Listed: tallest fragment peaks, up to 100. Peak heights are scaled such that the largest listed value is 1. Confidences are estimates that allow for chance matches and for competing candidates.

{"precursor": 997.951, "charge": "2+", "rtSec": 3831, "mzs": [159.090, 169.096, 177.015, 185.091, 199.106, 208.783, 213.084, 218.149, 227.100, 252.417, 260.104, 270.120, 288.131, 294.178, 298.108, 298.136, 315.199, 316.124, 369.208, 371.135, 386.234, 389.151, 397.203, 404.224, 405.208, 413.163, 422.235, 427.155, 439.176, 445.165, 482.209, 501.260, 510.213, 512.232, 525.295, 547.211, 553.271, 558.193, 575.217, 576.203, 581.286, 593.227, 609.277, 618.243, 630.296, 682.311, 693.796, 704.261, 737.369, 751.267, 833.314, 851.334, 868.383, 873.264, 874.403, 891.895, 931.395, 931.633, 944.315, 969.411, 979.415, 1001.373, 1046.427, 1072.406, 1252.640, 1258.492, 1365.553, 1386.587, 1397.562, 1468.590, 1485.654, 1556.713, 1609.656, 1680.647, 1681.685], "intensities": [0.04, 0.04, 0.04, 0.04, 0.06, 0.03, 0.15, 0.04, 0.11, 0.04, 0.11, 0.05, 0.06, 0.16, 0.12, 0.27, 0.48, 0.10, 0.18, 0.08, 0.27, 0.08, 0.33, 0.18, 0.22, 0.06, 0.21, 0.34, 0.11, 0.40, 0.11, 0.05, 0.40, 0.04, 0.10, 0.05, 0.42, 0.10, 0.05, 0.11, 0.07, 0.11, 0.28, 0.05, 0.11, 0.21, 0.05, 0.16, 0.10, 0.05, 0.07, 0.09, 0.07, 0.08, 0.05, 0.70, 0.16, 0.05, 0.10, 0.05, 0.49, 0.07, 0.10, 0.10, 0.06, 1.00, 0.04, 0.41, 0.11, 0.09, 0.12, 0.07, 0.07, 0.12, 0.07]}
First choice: PDPEAVKPDDWDEDAPAK
Confidence in the match: 0.99
Chemical formula: C87H127N21O33
Bond coverage: 12 of 17
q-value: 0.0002
Source protein: Calnexin (CANX, P27824)
Position in protein: 294-311
Organism: Homo sapiens
Peptide ends: one end was not made by the enzyme
Ions assigned: y11+ (1258.492) | y16++ (891.895) | y3+ (315.199) | y12+ (1386.587) | b5+ (510.213) | int PEAV (397.203) | b6+ (609.277) | int PEA (298.136) | y4+ (386.234) | y4-NH3+ (369.208) | y8+ (931.395) | b2+ (213.084) | y13+ (1485.654) | y6+ (630.296) | b4+ (439.176) | y9+ (1046.427) | int PEAVK (525.295) | b7+ (737.369) | b14+ (1609.656) | a6+ (581.286) | y14+ (1556.713) | int DPEA (413.163) | y12++ (693.796) | y5+ (501.260) | a2+ (185.091) | y2+ (218.149) | immonium W (159.090)

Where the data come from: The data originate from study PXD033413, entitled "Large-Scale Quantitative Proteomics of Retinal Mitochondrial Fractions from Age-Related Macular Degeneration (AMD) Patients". The sample material stems from Homo sapiens. Conditions of this sample: material: retinal pigment epithelium, organelle-enriched fraction; clinical group: early AMD (Minnesota Grading System stage 2). Protease: trypsin. Tandem mass spectra were obtained on Orbitrap Fusion Lumos.